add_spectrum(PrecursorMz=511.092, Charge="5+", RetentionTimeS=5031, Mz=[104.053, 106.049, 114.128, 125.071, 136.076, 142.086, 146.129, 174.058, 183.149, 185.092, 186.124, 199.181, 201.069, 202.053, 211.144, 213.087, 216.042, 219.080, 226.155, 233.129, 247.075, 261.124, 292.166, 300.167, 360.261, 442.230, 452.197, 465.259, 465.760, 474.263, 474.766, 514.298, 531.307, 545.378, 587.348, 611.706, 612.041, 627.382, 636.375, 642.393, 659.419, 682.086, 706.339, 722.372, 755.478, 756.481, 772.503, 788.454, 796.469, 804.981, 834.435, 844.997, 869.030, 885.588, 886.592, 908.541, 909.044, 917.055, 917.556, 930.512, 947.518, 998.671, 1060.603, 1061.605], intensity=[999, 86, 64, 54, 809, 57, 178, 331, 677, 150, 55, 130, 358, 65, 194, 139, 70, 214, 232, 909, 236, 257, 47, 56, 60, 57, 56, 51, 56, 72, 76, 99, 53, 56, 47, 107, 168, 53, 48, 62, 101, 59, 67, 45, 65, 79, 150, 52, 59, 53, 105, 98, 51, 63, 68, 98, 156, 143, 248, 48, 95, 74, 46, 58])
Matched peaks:
834.435 → y8
947.518 → y9 +L
474.263 → y9++
1060.603 → y10 +I
587.348 → y11++ +L
908.541 → y17++
104.053 → Imm-M
136.076 → Imm-Y
474.766 → y9++ 13C
909.044 → y17++ 13C
1061.605 → y10 13C
What it could be:
1. [TMTpro]-MHYPTALLFLILANGAQAFR, high
Formula: C114[13C]7H188N28[15N]2O28S
Monoisotopic mass: 2550.4106 Da
Share of listed intensity explained: 27%
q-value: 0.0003
Species: Homo sapiens

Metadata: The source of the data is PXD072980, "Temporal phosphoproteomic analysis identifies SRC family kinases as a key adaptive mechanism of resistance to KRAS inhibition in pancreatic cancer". Species: Homo sapiens. Sample conditions: strain: Panc 04.03; material: pancreatic cancer cells. Protein digestion was performed with trypsin. MS instrument: Orbitrap Exploris 480 | fragmentation: HCD.